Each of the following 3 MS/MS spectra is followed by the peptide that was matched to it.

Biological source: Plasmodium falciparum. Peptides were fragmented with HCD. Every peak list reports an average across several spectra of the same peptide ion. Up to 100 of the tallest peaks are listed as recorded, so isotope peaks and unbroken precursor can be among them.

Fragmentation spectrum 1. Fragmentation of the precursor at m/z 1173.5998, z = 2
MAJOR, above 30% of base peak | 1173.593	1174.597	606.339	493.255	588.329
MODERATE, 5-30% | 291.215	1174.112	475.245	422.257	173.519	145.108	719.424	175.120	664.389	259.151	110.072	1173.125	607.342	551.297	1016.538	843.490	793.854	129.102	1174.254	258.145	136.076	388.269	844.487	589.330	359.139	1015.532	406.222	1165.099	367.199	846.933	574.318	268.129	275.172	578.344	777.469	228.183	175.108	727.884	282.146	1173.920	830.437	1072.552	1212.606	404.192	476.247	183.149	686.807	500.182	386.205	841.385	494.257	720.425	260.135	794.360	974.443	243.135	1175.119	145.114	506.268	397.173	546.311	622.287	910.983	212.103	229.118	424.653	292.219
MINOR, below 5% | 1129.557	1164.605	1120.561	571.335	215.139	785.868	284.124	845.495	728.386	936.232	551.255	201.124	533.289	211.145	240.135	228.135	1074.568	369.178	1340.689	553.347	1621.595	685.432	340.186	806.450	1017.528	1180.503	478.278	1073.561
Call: (+144.10)-NFSLISNSMTSNELLEMK(+144.10) [high]
Matched intensity: 52%
Protein match: Multidrug resistance protein 1 (PF3D7_0523000, Q7K6A5)
Taxon: Plasmodium falciparum
What each peak is: cleaved tag = 145.108, b1+ = 259.151, y1+ = 291.215, y1+ M+1 = 292.219, b2+ = 406.222, y2+ = 422.257, b3-H2O+ = 475.245, b3-H2O+ M+1 = 476.247, b3+ = 493.255, b3+ M+1 = 494.257, y3-H2O+ = 533.289, y3+ = 551.297, a4+ = 578.344, b4-H2O+ = 588.329, b4-H2O+ M+1 = 589.330, b4+ = 606.339, b4+ M+1 = 607.342, y4+ = 664.389, b5+ = 719.424, b5+ M+1 = 720.425, y5+ = 777.469, b6+ = 806.450, b9-H2O+ = 1120.561, precursor-H2O++ = 1164.605, precursor-NH3++ = 1165.099, precursor++ = 1173.593, precursor++ M+1 = 1174.112, precursor++ M+2 = 1174.597, precursor++ M+3 = 1175.119

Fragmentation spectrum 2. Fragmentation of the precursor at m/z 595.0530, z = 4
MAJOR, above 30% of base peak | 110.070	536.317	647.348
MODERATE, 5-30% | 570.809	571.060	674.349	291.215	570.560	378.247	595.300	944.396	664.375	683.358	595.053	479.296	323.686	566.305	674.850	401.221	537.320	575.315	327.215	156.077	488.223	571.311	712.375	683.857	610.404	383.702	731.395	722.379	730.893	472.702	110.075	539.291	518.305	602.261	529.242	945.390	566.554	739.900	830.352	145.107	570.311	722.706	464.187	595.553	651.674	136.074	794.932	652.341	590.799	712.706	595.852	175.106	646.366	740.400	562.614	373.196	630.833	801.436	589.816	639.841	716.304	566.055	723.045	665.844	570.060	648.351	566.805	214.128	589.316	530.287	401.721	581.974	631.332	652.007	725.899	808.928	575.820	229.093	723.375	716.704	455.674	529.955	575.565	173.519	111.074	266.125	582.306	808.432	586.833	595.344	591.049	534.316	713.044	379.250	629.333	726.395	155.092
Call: (+144.10)-S(+79.97)LPDRTPFHTSLHQGTSK(+144.10) [high]
Matched intensity: 57%
What each peak is: imm. H = 110.070, imm. H M+1 = 111.074, cleaved tag = 145.107, int. HQ = 266.125, y1+ = 291.215, y5-H2O++ = 323.686, b2-H3PO4+ = 327.215, y2+ = 378.247, y2+ M+1 = 379.250, y6++ = 401.221, y6++ M+1 = 401.721, y3+ = 479.296, y4-H2O+ = 518.305, y4+ = 536.317, y4+ M+1 = 537.320, b4-H3PO4+ = 539.291, precursor-H3PO4++++ = 570.560, precursor-H3PO4++++ M+1 = 570.809, precursor-H3PO4++++ M+2 = 571.060, precursor-H3PO4++++ M+3 = 571.311, b9-H3PO4++ = 589.316, b9-H3PO4++ M+1 = 589.816, precursor-NH3++++ = 590.799, precursor-NH3++++ M+1 = 591.049, precursor++++ = 595.053, precursor++++ M+1 = 595.300, precursor++++ M+2 = 595.553, b10-H3PO4++ = 639.841, y5-H2O+ = 646.366, y5-NH3+ = 647.348, y5-NH3+ M+1 = 648.351, y16+++ = 651.674, y16+++ M+1 = 652.007, y16+++ M+2 = 652.341, y5+ = 664.375, b11-H3PO4++ = 683.358, b11-H3PO4++ M+1 = 683.857, b12-H3PO4++ = 739.900, b12-H3PO4++ M+1 = 740.400, y6+ = 801.436, b13-H3PO4++ = 808.432, b13-H3PO4++ M+1 = 808.928

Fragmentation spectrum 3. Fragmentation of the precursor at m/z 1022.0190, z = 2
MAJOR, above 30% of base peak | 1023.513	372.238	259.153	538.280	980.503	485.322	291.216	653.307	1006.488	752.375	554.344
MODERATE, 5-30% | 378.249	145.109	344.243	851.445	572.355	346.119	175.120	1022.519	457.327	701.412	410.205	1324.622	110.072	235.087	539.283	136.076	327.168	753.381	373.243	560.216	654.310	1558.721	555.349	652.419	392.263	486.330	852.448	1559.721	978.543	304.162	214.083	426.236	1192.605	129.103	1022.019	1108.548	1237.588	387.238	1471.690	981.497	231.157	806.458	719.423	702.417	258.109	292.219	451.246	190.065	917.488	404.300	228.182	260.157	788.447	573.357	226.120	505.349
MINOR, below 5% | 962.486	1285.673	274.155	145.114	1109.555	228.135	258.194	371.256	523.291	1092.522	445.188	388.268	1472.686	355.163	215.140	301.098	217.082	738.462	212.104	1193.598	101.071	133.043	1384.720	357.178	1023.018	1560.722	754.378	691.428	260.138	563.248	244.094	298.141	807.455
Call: (+144.10)-NILSFSEQEVVDC(+57.02)SK(+144.10) [high]
Matched intensity: 61%
Protein match: Falcipain-1 (FP1, P25805)
Taxon: Plasmodium falciparum
What each peak is: imm. Q = 101.071, imm. C(cam) = 133.043, cleaved tag = 145.109, int. SE = 217.082, a1+ = 231.157, int. EQ = 258.109, b1+ = 259.153, b1+ M+1 = 260.157, y1+ = 291.216, y1+ M+1 = 292.219, a2+ = 344.243, int. QEV = 357.178, b2+ = 372.238, b2+ M+1 = 373.243, y2+ = 378.249, a3+ = 457.327, b3+ = 485.322, b3+ M+1 = 486.330, y3+ = 538.280, y3+ M+1 = 539.283, b4-H2O+ = 554.344, b4-H2O+ M+1 = 555.349, b4+ = 572.355, b4+ M+1 = 573.357, y4+ = 653.307, y4+ M+1 = 654.310, a5+ = 691.428, b5-H2O+ = 701.412, b5-H2O+ M+1 = 702.417, b5+ = 719.423, y5+ = 752.375, y5+ M+1 = 753.381, y5+ M+2 = 754.378, b6-H2O+ = 788.447, b6+ = 806.458, b6+ M+1 = 807.455, y6+ = 851.445, y6+ M+1 = 852.448, b7-H2O+ = 917.488, y7-H2O+ = 962.486, precursor++ = 1022.019, y8+ = 1108.548, y8+ M+1 = 1109.555, b9+ = 1192.605, b9+ M+1 = 1193.598, y9+ = 1237.588, y10+ = 1324.622, y11+ = 1471.690, y11+ M+1 = 1472.686, y12+ = 1558.721, y12+ M+1 = 1559.721, y12+ M+2 = 1560.722